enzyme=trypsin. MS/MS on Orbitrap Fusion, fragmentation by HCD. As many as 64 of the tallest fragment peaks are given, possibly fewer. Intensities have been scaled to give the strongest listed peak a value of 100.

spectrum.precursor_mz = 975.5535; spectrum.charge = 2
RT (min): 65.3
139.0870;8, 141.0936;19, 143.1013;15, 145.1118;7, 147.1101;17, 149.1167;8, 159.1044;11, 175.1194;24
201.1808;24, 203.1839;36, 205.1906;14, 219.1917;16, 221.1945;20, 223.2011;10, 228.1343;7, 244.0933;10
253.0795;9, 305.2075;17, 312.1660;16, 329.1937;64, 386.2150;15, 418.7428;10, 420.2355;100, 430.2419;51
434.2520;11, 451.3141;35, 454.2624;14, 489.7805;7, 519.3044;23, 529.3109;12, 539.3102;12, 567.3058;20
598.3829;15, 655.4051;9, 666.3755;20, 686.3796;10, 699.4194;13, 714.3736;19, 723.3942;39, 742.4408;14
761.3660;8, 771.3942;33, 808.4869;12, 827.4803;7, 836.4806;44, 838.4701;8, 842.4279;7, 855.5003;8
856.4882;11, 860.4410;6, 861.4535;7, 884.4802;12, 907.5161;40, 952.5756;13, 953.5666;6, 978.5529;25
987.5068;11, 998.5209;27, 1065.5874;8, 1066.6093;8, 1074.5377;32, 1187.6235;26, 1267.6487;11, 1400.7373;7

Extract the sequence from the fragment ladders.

For the precursor at m/z 975.5535 in charge state 2+, the neutral mass is 1949.092 Da.

y-ion ladder, read starting at the C-terminus, from H2O plus a proton (19.018):
y1 451.3141: +432.2963 = K(+304.21)
y2 598.3829: +147.0688 = F
y3 655.4051: +57.0222 = G
y4 742.4408: +87.0357 = S
y6 952.5756: +210.1348 = possibly L/I + P
y7 1066.6093: +114.0337 = N
Whole peptide (MH+) minus the last y ion: 883.49 = an unresolved gap

b series (read from the N-terminus; start 1.007, a proton):
b1 420.2355: +419.2282 = D with the terminal +304.21
b2 567.3058: +147.0703 = F
b3 714.3736: +147.0678 = F
b4 771.3942: +57.0206 = G
b5 884.4802: +113.0860 = L/I
b6 998.5209: +114.0407 = N

From these steps alone: [iTRAQ8plex]-DFFGLN<210.1348>SGFK[iTRAQ8plex]. Mass does not tell L from I, so L stands for either.

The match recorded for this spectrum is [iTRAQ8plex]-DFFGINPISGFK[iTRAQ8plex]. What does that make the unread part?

210.1348 = PI (calculated 210.137)
Total: 1949.087 Da calculated, 1949.092 Da from the precursor.

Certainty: 0.99
Identified fragments:
| m/z | ion |
|---|---|
| 451.3141 | y(1) |
| 598.3829 | y(2) |
| 655.4051 | y(3) |
| 742.4408 | y(4) |
| 952.5756 | y(6) |
| 1066.6093 | y(7) |
| 420.2355 | b(1) |
| 567.3058 | b(2) |
| 714.3736 | b(3) |
| 771.3942 | b(4) |
| 884.4802 | b(5) |
| 998.5209 | b(6) |
| 539.3102 | a(2) |
| 686.3796 | a(3) |
| 856.4882 | a(5) |